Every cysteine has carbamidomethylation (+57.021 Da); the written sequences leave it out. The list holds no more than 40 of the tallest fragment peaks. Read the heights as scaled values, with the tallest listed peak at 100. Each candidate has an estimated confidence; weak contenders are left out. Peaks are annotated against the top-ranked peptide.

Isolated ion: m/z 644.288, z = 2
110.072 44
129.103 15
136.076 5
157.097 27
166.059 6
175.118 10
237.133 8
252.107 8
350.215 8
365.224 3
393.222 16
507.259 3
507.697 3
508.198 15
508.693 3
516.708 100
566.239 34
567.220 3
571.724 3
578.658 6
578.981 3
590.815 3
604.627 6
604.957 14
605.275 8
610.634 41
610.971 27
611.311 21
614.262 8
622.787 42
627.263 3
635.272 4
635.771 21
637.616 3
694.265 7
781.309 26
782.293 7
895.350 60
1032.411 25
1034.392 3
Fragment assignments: 175.12 (y1) | 694.27 (y5) | 781.31 (y6) | 895.35 (y7) | 1032.41 (y8) | 516.71 (y8^2+) | 566.24 (y9^2+) | 157.10 (b1) | 393.22 (b3) | 507.26 (b4) | 507.70 (y8-H2O^2+) | 508.20 (y8-NH3^2+) | 129.10 (a1) | 365.22 (a3) | 635.27 (precursor-H2O^2+) | 635.77 (precursor-NH3^2+) | 237.13 (int. VH) | 252.11 (int. HN) | 110.07 (immonium H)
Assignment: [Carbamyl]-LVHNSQACCR
Probability: 99%
Modified residues: carbamylation on the N-terminus; Explained intensity: 66%; Bond coverage: 6 of 9; Source protein: Arginine-glutamic acid dipeptide repeats protein (RERE, Q9P2R6); Taxon: Homo sapiens; Precursor neutral mass: 1286.561 Da; Order not shown by the fragments: Q6-C9

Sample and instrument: The sample derives from Homo sapiens. Sample conditions: strain: U2OS; treatment: hydroxyurea; time: 24 h; extract: His10-SUMO-2 conjugate purification (denaturing). The enzyme used for digestion was trypsin. Acquired with HCD fragmentation.